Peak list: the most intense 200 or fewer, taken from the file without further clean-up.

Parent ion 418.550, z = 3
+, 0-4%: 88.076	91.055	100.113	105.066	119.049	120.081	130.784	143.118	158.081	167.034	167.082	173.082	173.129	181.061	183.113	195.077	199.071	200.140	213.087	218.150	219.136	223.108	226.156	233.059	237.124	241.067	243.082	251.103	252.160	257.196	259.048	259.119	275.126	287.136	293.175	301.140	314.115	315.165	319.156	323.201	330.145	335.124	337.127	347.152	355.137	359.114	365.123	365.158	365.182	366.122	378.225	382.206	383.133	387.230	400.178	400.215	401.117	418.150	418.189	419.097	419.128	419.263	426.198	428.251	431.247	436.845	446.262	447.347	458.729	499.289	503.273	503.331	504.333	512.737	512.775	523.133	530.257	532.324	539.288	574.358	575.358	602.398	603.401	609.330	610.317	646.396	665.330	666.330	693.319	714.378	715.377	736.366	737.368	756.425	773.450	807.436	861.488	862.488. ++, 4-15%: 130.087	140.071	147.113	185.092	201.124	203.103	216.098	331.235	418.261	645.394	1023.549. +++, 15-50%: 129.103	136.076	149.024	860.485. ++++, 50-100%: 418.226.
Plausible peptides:
  ETYSQAKDLAK | 99%
Modifications: none; Chemical formula: C54H88N14O20; Calculated mass: 1252.6299 Da; Share of listed intensity explained: 41%; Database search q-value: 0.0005; Protein: RNA cytosine C(5)-methyltransferase NSUN2 (NSUN2, Q08J23); Location: 644-654; Taxon: Homo sapiens; Order not fixed by the main ion series: E1-T2
Peak identities:
imm Y: 136.076
y8: 860.485
y1-H2O: 129.103
y6: 645.394
y1: 147.113
a2: 203.103
y9: 1023.549
y1-NH3: 130.087
y2-NH3: 201.124
SQ internal: 216.098
y3: 331.235
y7-NH3: 756.425
b2-H2O: 213.087
YS-CO internal: 223.108
y5: 574.358
y4: 446.262
y2: 218.150
y7-H2O++: 378.225
y7: 773.450
YS internal: 251.103
y2-H2O: 200.140
y4-H2O: 428.251
y7++: 387.230
y9-H2O++: 503.273
SQA internal: 287.136
y6++: 323.201
y6 13C: 646.396
AKD internal: 315.165
y5 13C: 575.358
y8 13C: 861.488

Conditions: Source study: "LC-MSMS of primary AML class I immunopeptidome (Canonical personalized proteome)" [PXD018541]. The biological material was derived from Homo sapiens. Sample conditions: material: leukemic blasts; clinical group: acute myeloid leukemia; extract: MHC class I peptides. These peptides were analyzed without prior protease digestion. Spectrometer: Q Exactive HF.